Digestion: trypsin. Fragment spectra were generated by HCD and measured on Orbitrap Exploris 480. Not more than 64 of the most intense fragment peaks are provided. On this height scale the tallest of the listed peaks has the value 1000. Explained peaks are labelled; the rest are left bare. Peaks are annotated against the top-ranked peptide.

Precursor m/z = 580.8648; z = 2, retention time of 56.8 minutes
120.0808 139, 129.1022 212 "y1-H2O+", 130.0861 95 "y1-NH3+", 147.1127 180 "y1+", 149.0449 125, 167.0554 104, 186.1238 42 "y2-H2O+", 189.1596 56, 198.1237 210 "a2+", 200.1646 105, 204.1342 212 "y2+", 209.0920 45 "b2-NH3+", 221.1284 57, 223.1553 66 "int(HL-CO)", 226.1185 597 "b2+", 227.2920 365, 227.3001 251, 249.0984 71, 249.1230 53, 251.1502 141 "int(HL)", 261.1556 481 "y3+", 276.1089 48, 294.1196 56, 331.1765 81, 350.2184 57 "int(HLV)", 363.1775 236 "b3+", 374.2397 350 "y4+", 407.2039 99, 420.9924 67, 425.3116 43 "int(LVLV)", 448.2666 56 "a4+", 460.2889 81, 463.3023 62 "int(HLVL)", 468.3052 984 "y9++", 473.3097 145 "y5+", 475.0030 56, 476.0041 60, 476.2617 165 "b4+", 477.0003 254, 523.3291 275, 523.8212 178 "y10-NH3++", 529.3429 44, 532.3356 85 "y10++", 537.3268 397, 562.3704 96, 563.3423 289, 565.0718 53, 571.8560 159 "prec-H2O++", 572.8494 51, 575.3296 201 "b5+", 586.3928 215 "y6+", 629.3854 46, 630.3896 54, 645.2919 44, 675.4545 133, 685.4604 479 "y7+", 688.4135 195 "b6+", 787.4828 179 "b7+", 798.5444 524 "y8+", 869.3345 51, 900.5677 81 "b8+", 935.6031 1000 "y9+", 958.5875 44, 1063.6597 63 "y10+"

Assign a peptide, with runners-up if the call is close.
PQHLVLVLGGK
Reliability: highly likely, 90%

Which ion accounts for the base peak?
m/z 935.6031, ion y9+, the last 9 residues (HLVLVLGGK), charge 1+.